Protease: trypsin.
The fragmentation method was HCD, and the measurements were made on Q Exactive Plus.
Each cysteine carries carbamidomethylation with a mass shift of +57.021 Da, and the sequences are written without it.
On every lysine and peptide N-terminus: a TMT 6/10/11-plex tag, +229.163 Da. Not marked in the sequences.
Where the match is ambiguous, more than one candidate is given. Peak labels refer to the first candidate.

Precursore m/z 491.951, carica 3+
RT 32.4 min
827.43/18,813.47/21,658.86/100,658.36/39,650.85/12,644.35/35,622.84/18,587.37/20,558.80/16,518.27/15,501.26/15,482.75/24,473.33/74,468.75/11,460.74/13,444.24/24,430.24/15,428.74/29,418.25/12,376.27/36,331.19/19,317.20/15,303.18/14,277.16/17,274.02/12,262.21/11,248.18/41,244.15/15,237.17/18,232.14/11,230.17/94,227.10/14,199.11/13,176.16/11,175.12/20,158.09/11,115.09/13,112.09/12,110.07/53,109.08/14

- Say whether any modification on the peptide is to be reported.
  No modifications to list.

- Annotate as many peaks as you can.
  376.27 y1 +K; 473.33 y2 +P; 237.17 y2++; 587.37 y3 +N; 813.47 y5 +PE; 317.20 b1 +S; 418.25 b2 +T; 331.19 b4++ +SR; 444.24 b6++ +PE; 501.26 b7++ +N; 644.35 b4-NH3; 112.09 Imm-R-NH3; 230.17 tag ion

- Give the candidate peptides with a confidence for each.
  1. STSRPENPK (99%)

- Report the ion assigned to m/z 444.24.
  Identity of m/z 444.24: b6++ - the first 6 residues (STSRPE), charge 2+.

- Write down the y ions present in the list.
  y1, y2, y3 and y5.

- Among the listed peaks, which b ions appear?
  b1, b2, b4, b6 and b7.